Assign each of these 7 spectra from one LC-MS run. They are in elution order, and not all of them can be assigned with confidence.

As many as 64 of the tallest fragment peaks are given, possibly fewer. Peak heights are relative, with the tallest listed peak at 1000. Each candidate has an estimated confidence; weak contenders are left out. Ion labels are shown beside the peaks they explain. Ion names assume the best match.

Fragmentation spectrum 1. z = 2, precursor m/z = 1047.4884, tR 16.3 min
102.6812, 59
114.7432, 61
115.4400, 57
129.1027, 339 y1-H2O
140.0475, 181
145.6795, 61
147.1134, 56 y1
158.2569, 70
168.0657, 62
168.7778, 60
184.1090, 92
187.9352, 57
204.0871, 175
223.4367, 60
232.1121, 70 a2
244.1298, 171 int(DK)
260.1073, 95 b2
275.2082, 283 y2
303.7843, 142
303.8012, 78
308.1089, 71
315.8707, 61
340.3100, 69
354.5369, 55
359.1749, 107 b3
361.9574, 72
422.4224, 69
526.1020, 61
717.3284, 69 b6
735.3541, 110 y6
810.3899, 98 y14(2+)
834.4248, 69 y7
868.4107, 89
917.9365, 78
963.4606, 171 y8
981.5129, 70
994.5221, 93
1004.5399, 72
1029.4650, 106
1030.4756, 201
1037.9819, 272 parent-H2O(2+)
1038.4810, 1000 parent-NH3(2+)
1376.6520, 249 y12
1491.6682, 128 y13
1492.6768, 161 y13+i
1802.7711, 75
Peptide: QMVDKDGQEVEVSEEDKK isolated at M+1
Certainty: near certain
Lower-ranked matches: none found
Mods: none | Bonds covered: 10 of 17 | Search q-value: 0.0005

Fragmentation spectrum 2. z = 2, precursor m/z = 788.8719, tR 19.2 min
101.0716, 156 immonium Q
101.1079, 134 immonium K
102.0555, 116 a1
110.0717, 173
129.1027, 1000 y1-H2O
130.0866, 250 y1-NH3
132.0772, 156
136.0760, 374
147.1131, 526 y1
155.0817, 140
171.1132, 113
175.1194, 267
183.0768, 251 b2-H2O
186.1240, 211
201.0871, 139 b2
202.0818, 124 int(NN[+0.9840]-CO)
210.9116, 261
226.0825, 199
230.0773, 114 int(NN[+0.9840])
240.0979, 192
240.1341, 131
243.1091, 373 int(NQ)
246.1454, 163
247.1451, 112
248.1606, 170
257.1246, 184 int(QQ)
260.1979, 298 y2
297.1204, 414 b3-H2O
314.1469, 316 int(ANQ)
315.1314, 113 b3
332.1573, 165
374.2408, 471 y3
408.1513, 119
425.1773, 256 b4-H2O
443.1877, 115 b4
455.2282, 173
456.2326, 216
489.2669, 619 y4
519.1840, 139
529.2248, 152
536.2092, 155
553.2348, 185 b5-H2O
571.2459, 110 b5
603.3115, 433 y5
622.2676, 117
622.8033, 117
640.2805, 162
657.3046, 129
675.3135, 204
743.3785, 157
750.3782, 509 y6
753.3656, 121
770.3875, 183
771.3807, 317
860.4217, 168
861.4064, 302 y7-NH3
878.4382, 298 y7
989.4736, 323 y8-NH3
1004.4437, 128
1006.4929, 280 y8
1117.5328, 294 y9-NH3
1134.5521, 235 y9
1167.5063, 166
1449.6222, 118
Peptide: EANQQQQFNN[+0.9840]NIK
Certainty: very likely
Lower-ranked matches: EANQQQQFNNN[+0.9840]IK [long shot]
The doubt is over which residue is modified.
Mods: deamidation on N10 | Bonds covered: 11 of 12 | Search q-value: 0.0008

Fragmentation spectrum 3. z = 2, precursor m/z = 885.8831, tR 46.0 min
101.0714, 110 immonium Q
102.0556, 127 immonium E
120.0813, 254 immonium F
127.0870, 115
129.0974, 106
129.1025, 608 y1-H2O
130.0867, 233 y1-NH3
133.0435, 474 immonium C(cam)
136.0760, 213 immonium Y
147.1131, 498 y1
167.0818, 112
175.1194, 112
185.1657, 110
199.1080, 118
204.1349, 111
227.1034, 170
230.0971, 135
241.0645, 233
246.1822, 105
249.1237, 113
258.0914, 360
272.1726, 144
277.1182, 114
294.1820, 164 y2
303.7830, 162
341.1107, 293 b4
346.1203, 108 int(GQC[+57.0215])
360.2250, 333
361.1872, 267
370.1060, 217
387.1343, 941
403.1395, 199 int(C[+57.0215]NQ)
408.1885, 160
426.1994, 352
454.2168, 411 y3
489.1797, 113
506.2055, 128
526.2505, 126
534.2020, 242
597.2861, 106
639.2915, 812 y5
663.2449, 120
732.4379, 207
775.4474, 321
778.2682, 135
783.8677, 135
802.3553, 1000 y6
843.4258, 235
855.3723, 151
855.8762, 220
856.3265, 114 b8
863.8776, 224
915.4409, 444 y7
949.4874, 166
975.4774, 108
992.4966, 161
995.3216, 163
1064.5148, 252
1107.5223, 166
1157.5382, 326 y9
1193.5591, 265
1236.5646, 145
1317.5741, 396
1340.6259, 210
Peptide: N[-17.0265]GEGLC[+57.0215]NQIYGQC[+57.0215]FK
Certainty: likely
Lower-ranked matches: none found

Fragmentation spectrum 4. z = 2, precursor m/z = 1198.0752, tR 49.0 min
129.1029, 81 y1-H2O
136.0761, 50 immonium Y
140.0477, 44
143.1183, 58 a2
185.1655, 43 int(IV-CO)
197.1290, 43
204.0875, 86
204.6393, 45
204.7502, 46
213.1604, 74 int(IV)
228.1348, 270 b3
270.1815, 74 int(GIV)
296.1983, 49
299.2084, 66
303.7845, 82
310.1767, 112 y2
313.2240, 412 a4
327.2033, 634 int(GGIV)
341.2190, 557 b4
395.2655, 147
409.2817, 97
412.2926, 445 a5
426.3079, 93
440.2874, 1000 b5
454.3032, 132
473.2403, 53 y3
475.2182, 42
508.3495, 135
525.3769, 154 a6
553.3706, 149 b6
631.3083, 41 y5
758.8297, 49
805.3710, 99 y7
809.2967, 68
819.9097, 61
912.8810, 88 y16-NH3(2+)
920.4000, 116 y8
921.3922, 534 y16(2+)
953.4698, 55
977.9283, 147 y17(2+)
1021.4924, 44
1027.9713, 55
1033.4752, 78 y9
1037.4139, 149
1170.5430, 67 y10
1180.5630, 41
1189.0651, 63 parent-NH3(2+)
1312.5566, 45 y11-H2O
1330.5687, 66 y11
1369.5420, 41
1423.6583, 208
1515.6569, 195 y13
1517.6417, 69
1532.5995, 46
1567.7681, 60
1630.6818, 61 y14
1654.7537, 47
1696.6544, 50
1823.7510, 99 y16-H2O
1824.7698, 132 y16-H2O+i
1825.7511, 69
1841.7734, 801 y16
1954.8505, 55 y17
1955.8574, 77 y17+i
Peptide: LGGIVIPNDGQC[+57.0215]HLDSSGTYYK isolated at M+1
Certainty: near certain
Lower-ranked matches: none found
Mods: carbamidomethylation on C12 | Bonds covered: 14 of 21 | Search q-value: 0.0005

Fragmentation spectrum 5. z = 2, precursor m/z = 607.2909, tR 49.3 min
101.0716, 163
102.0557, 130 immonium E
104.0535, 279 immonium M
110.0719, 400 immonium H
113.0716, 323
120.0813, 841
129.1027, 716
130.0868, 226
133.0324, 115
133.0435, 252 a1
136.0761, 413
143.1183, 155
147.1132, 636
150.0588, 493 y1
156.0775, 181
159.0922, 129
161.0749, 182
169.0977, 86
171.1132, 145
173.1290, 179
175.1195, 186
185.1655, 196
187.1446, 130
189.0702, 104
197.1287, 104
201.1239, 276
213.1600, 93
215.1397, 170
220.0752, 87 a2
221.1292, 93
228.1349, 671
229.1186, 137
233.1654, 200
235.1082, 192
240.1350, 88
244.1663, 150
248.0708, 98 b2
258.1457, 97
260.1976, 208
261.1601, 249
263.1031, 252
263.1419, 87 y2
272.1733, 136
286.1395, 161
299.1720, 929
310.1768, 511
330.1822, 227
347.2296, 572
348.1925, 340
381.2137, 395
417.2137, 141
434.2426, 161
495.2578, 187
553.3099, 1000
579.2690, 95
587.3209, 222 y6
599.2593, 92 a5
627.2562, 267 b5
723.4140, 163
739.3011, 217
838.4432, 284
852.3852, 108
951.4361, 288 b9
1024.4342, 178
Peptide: C[+57.0215]SELHPGLGLM
Certainty: toss-up
Lower-ranked matches: none found

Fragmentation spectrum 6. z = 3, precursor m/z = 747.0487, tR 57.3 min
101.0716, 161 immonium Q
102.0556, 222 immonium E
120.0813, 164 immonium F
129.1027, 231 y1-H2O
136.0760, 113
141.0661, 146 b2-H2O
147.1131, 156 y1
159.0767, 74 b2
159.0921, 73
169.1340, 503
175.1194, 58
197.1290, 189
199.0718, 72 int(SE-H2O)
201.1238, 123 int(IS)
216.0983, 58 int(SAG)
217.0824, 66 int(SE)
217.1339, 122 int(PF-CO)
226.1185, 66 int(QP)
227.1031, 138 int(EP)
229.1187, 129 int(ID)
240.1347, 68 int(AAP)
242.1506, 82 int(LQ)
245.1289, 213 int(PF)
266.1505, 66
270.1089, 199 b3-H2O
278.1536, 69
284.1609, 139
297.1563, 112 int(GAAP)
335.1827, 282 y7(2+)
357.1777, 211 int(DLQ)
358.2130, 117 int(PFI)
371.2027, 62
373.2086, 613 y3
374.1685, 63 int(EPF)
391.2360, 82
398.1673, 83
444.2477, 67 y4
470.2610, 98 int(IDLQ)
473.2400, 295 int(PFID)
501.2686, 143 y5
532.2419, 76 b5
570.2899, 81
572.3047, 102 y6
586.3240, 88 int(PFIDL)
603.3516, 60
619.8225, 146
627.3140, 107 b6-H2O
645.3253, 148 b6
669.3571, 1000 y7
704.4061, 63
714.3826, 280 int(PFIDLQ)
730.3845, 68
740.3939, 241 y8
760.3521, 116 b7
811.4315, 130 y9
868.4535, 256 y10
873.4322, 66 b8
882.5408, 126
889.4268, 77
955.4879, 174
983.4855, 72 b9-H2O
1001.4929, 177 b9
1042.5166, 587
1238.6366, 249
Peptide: ASEPFIDLQPISAGAAPAGAPEK isolated at M+2
Certainty: very likely
Lower-ranked matches: none found
Mods: none | Bonds covered: 15 of 22 | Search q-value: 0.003

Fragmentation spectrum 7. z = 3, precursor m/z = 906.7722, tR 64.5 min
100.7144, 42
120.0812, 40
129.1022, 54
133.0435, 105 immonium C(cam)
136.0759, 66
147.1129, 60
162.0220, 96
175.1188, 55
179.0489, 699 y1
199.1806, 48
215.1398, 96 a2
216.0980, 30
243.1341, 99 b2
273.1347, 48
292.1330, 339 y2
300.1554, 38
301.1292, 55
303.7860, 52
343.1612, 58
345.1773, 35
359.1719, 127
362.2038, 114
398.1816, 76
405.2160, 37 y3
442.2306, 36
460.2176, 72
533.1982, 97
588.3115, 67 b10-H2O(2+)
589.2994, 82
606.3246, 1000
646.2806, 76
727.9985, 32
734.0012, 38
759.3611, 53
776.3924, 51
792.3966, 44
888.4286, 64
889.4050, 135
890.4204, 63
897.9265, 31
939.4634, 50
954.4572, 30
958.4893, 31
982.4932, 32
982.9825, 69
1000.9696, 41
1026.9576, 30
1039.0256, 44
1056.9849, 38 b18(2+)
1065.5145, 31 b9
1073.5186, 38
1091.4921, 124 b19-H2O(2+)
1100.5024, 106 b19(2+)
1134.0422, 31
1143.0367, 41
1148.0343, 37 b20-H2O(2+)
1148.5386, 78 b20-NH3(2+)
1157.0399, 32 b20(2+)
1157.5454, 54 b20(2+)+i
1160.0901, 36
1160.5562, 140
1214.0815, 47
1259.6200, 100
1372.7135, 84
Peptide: IELENSELHKVDGC[+57.0215]LTC[+57.0215]NSILLC[+57.0215] isolated at M+1
Certainty: very likely
Lower-ranked matches: none found
Mods: carbamidomethylation on C14, carbamidomethylation on C17 and carbamidomethylation on C23 | Bonds covered: 7 of 22 | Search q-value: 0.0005

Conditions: organism=Actinia fragacea. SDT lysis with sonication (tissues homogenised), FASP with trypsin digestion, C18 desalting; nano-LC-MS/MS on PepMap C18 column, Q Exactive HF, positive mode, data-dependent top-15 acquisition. Recorded for this sample: extract: SDT buffer protein extract, trypsin digest. Cleaved with trypsin. How were the spectra acquired? On Q Exactive HF, using HCD.